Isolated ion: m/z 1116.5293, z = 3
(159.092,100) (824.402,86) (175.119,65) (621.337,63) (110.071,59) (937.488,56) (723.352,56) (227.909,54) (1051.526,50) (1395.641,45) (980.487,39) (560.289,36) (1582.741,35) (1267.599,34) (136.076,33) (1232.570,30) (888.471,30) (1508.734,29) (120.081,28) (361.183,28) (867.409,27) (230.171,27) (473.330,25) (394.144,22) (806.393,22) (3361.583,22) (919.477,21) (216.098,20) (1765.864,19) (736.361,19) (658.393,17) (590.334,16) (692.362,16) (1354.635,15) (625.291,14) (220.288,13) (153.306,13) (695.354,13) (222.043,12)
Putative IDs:
  [+229.1629]-DTNYTLNTDSLDWALYDHLMDFLADR: near certain, 99%
Modified residues: a TMT 6/10/11-plex tag on the N-terminus; Calculated mass: 3346.5655 Da; Mass error: +0.2 ppm; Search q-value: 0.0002; Species: Homo sapiens; Measured neutral mass: 3346.566 Da; Order not fixed by the main ion series: D1-N3, T8-D9, L11-D12, W13-A14, D17-H18, F22-L23, A24-D25
Interpreted peaks:
imm H: 110.07
imm F: 120.08
imm Y: 136.08
imm W: 159.09
y1: 175.12
int. TN: 216.10
cleaved tag: 230.17
y3: 361.18
int. MDF: 394.14
b3: 560.29
y5: 621.34
a4: 695.35
b4: 723.35
y6: 736.36
b5-H2O: 806.39
b5: 824.40
y7: 867.41
b6-H2O: 919.48
b6: 937.49
y8: 980.49
b7: 1051.53
y10: 1232.57
b9: 1267.60
b10: 1354.64
y11: 1395.64
y12: 1508.73
b12: 1582.74
y14: 1765.86

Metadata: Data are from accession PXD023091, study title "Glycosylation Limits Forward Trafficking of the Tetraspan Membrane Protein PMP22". The sample derives from Homo sapiens. The proteins were cleaved with trypsin. Frag. method: HCD.